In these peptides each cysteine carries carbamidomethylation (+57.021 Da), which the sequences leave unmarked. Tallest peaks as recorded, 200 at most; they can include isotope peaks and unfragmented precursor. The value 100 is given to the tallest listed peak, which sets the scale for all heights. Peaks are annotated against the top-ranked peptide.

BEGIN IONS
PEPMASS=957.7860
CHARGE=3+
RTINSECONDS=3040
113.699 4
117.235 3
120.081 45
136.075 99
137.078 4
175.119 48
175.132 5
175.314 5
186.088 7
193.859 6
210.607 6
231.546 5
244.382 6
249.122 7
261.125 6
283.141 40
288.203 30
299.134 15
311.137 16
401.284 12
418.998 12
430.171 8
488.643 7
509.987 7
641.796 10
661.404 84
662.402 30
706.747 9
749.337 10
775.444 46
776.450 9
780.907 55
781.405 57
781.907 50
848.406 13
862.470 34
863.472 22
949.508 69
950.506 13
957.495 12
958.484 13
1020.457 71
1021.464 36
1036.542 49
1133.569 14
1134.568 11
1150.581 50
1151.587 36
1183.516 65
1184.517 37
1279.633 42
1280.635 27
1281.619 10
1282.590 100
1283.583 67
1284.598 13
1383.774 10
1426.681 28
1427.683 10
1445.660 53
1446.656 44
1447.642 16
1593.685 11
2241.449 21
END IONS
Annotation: 1282.59: b11 | 136.08: immonium Y | 661.40: y5 | 1020.46: b9 | 949.51: y8 | 1283.58: b11 13C | 1183.52: b10 | 1445.66: b12 | 1150.58: y10 | 1036.54: y9 | 175.12: y1 | 775.44: y6 | 120.08: immonium F | 1446.66: b12 13C | 1279.63: y11 | 283.14: internal YF-CO | 1184.52: b10 13C | 1151.59: y10 13C | 1021.46: b9 13C | 862.47: y7 | 662.40: y5 13C | 288.20: y2 | 1426.68: y12 | 1280.64: y11 13C | 863.47: y7 13C | 311.14: internal YF | 299.13: b3 | 1133.57: y10-NH3 | 848.41: b7 | 950.51: y8 13C | 1284.60: b11 13C2 | 401.28: y3 | 1134.57: y10-NH3 13C | 749.34: b6 | 1427.68: y12 13C | 641.80: b11 2+ | 776.45: y6 13C | 430.17: b4 | 186.09: internal AN | 261.13: internal PY | 137.08: immonium Y 13C
Proposed peptides:
  (+42.01)-AANMYRVGDYVYFENSSSNPYLIR	very high
Mods: acetylation on the N-terminus
Precursor error: +1.0 ppm
Bonds covered: 18 of 23

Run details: The sample analysed here came from Homo sapiens. Proteins were digested with trypsin. How were the ions fragmented? By HCD.